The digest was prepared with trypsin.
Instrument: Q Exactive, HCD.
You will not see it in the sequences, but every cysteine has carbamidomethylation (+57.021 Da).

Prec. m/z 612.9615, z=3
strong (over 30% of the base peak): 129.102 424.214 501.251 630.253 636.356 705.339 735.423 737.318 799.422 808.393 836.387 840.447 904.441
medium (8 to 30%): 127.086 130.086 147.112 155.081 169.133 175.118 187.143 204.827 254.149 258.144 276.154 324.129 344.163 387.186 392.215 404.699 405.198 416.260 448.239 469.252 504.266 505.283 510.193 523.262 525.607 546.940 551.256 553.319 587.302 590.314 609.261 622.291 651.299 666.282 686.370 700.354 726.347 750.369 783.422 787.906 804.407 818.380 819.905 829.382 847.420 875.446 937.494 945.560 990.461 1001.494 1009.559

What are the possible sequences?
AGVGEHADVPGPVM[Oxidation]VEEK [confident]

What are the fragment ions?
147.112 y1+; 276.154 y2+; 405.198 y3+; 504.266 y4+; 651.299 y5+; 750.369 y6+; 847.420 y7+; 424.214 y7++; 904.441 y8+; 1001.494 y9+; 501.251 y9++; 551.256 b6+; 622.291 b7+; 737.318 b8+; 836.387 b9+; 990.461 b11+; 129.102 y1-H2O+; 130.086 y1-NH3+; 258.144 y2-H2O+; 387.186 y3-H2O+; 587.302 y5-CH4SO+; 686.370 y6-CH4SO+; 783.422 y7-CH4SO+; 392.215 y7-CH4SO++; 840.447 y8-CH4SO+; 937.494 y9-CH4SO+; 469.252 y9-CH4SO++; 818.380 b9-H2O+; 523.262 a6+; 808.393 a9+; 254.149 int. VPG; 324.129 int. GEH; 344.163 int. PVM[Oxidation]
Probable co-eluting peptide: KAPGVM[Oxidation]DNPLVM[Oxidation]HQLR, charge 3, m/z 613.32; its peaks: 175.118 y1+; 416.260 y3+; 553.319 y4+; 700.354 y5+; 799.422 y6+; 829.382 b8+; 1009.559 y8+